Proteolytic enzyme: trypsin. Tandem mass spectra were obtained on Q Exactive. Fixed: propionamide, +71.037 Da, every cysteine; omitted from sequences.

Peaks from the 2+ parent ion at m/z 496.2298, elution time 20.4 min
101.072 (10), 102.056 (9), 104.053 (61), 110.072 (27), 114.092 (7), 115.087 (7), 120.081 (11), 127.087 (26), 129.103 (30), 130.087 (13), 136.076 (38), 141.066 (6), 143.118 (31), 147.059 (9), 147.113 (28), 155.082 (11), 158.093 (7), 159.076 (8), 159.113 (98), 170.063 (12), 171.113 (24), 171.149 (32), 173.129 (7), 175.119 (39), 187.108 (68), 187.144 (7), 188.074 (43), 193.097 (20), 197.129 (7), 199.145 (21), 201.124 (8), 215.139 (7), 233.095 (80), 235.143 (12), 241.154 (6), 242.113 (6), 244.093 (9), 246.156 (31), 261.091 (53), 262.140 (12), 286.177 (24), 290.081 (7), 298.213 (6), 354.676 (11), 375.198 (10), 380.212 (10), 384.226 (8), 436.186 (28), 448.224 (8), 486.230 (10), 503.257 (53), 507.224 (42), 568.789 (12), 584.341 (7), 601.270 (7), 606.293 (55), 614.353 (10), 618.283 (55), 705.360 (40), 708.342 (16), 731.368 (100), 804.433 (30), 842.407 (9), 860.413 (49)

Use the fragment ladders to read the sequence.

The precursor appears at m/z 496.2298 with charge 2+; its neutral mass is 990.445 Da.

y ladder, read from the C-terminal end, beginning with water plus a proton (19.018):
y1 175.119: +156.101 = R
y2 246.156: +71.037 = A
y3 375.198: +129.042 = E
y4 503.257: +128.059 = Q
y5 618.283: +115.026 = D
y6 731.368: +113.085 = L/I
y7 860.413: +129.045 = E
Subtract the last y ion from the whole peptide (MH+): 131.04 = M

matched_peptide = MELDQEAR; calculated_mass = 990.444 Da. Note that the steps do not separate L from I.

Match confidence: high, 99%
Peak annotations: 101.072 = Q immonium | 102.056 = E immonium | 104.053 = M immonium | 158.093 = y1-17 | 175.119 = y1 | 233.095 = a2 | 246.156 = y2 | 261.091 = b2 | 375.198 = y3 | 486.230 = y4-17 | 503.257 = y4 | 618.283 = y5 | 731.368 = y6 | 842.407 = y7-18 | 860.413 = y7